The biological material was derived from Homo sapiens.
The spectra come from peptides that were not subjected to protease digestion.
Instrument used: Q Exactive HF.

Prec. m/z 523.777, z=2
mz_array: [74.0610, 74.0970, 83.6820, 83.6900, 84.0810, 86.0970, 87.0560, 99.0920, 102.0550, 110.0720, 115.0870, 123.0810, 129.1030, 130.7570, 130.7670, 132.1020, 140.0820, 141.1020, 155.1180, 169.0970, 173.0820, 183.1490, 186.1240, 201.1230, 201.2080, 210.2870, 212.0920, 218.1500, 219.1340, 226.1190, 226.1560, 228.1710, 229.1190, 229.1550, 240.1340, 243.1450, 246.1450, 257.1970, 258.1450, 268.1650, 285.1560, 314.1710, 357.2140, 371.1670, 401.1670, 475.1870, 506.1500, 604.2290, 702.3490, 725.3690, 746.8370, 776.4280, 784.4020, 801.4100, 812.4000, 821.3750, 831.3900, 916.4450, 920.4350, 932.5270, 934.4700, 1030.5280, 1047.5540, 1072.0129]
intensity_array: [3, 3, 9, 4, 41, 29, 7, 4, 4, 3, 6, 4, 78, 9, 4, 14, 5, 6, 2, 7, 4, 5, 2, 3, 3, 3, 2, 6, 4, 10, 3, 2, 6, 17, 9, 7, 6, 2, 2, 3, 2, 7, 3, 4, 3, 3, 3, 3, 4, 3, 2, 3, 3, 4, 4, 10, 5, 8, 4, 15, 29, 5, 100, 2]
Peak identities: 132.1020: y1 +L; 246.1450: y2 +N; 258.1450: b2 +KE; 357.2140: b3 +V; 801.4100: b8; 229.1190: y2-17; 240.1340: b2-18; 74.0610: imm(T); 84.0810: imm(K-17); 86.0970: imm(L/I); 87.0560: imm(N); 102.0550: imm(E)
Best hit: KEVANSTANL (fairly confident, 90%)
Mods: none; Theoretical neutral mass: 1045.5404 Da; Share of listed intensity explained: 22%; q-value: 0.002; Observed mass: 1045.539 Da; Order not fixed by the main ion series: K1-E2, A4-A8